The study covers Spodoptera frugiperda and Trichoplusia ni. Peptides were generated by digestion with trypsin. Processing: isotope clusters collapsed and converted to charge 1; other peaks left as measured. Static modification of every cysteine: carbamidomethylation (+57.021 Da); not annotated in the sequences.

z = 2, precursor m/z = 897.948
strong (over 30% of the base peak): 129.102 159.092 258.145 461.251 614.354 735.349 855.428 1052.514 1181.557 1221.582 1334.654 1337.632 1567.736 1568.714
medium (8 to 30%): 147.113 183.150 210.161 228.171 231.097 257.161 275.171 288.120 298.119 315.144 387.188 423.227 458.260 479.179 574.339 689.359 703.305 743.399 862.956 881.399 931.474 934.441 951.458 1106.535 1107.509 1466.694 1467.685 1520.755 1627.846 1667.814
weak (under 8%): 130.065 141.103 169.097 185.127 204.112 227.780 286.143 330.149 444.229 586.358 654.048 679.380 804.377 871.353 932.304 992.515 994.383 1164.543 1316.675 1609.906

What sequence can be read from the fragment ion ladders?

Taking the precursor at m/z 897.948 with its charge of 2+, we get a neutral mass of 1793.881 Da.

Reading from the C-terminal end, the y series starts at water plus a proton (19.018):
y1 147.113: +128.095 = K
y2 275.171: +128.058 = Q
y3 461.251: +186.080 = W
y4 574.339: +113.088 = L/I
y5 689.359: +115.020 = D
y6 804.377: +115.018 = D
y7 951.458: +147.081 = F
y8 1052.514: +101.056 = T
y9 1181.557: +129.043 = E
y11 1337.632: +156.075 = a gap that may be G + V (this step gives no order)
y12 1466.694: +129.062 = E
y13 1567.736: +101.042 = T
Beyond the last y ion, up to the whole peptide (MH+): 227.15 = a gap that may be A + R, or K + V (this step gives no order)

We read the b series from the N-terminus, starting from a proton (1.007):
b2 228.171: +227.164 = a gap that may be K + V (this step gives no order)
b4 458.260: +230.089 = a gap that may be E + T, or M + V (this step gives no order)
b 614.354: +156.094 = a gap that may be R, or G + V (this step gives no order)
b 743.399: +129.045 = E
b 1106.535: +363.136 = an open gap
b 1334.654: +228.119 = a gap that may be D + L/I, or E + V (this step gives no order)
Gap from the last b ion to MH+ - H2O: 442.22 = an open gap

The steps fix [227.164 Da]TE[156.094 Da]ETFDDLWQK, where a mass stands for residues that they leave open. Leu and Ile weigh the same, so both are written L.

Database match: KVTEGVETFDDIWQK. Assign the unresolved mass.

- KV: calculated 227.163, observed 227.164
- GV: calculated 156.090, observed 156.094
The peptide's calculated mass is 1793.884 Da.

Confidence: almost certain, 99%
Peak annotations:
m/z 129.10: y_1-H2O
m/z 147.11: y_1
m/z 159.09: W immonium
m/z 210.16: b_2-H2O
m/z 228.17: b_2
m/z 231.10: TE internal
m/z 257.16: y_2-H2O
m/z 258.15: y_2-NH3
m/z 275.17: y_2
m/z 286.14: EGV internal
m/z 288.12: TEG internal
m/z 315.14: WQ internal
m/z 387.19: VTEG internal
m/z 444.23: y_3-NH3
m/z 458.26: b_4
m/z 461.25: y_3
m/z 479.18: TFDD internal
m/z 574.34: y_4
m/z 586.36: a_6
m/z 614.35: b_6
m/z 689.36: y_5
m/z 743.40: b_7
m/z 804.38: y_6
m/z 934.44: y_7-NH3
m/z 951.46: y_7
m/z 1052.51: y_8
m/z 1106.54: b_10
m/z 1164.54: y_9-NH3
m/z 1181.56: y_9
m/z 1221.58: b_11
m/z 1334.65: b_12
m/z 1337.63: y_11
m/z 1466.69: y_12
m/z 1520.76: b_13
m/z 1567.74: y_13